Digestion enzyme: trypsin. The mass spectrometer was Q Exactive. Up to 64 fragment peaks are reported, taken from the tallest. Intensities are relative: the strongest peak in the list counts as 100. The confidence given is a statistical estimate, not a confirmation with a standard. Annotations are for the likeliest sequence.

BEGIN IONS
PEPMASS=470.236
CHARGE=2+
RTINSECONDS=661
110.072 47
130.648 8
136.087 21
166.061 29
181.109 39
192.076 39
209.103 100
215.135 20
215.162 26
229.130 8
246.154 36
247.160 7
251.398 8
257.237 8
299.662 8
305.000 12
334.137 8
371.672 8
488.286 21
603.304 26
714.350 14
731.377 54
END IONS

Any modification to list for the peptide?
No, none to report.

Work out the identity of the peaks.
246.154: y2, 488.286: y4, 603.304: y5, 731.377: y6, 209.103: b2, 229.130: y2-NH3, 714.350: y6-NH3, 181.109: a2, 110.072: H immonium

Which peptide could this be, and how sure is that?
AHQDLEAR
P(correct): 0.99
Alternative assignments: n/a

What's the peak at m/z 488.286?
The signal at m/z 488.286 is annotated y4: the last 4 residues (LEAR), charge 1+.

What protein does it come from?
Quinone oxidoreductase (qorA, A0AB33SSM3), residues 311 to 318; the same sequence is also encoded elsewhere (other genes: 3).

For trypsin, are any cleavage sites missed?
No missed sites.

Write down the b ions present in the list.
b2.